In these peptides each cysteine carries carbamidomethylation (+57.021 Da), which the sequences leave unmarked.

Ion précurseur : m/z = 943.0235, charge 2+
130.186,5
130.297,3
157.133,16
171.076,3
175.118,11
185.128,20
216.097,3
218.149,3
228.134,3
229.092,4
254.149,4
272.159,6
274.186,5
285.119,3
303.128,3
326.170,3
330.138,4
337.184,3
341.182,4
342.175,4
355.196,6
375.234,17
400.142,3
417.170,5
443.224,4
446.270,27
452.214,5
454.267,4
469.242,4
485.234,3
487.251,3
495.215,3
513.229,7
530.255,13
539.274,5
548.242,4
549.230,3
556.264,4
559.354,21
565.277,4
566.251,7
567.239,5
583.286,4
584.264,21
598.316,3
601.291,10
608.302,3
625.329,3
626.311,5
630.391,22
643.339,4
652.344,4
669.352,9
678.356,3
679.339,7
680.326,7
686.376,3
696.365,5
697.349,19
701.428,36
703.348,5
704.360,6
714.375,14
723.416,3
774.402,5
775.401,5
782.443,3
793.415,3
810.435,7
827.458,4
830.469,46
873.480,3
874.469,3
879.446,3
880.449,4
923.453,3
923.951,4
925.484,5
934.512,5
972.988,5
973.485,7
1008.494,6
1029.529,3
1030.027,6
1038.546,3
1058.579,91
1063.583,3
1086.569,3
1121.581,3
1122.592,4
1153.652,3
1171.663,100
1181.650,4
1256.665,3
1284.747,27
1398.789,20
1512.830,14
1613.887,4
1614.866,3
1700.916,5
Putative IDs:
1) ALSTNNLLDLEAALATVR [high, 99%]
PTMs: none | Precursor mass error: +0.4 ppm | Bonds covered: 15 of 17 | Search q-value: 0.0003 | Neutral mass: 1884.032 Da
Peak labels: a2 at 157.133; y1 at 175.118; b2 at 185.128; int(TN) at 216.097; int(NL) at 228.134; int(NN) at 229.092; b3-18 at 254.149; b3 at 272.159; y2 at 274.186; int(STN-18) at 285.119; int(STN) at 303.128; int(TNN) at 330.138; int(NNL) at 342.175; b4-18 at 355.196; y3 at 375.234; int(STNN) at 417.170; int(TNNL) at 443.224; y4 at 446.270; b5-18 at 469.242; b5 at 487.251; y5 at 559.354; b6-18 at 583.286; b6-17 at 584.264; b6 at 601.291; y6 at 630.391; a7 at 686.376; b7-18 at 696.365; b7-17 at 697.349; y7 at 701.428; b7 at 714.375; b8-17 at 810.435; b8 at 827.458; y8 at 830.469; parent-17^2 at 934.512; b10-17 at 1038.546; y10 at 1058.579; y11-18 at 1153.652; y11 at 1171.663; y12 at 1284.747; y13 at 1398.789; y14 at 1512.830; y15 at 1613.887; y16 at 1700.916

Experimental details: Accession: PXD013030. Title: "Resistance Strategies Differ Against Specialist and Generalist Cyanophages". Recorded for this sample: organism: Synechococcus; treatment: cyanophage infection. Digestion: trypsin. Measured on Q Exactive (HCD).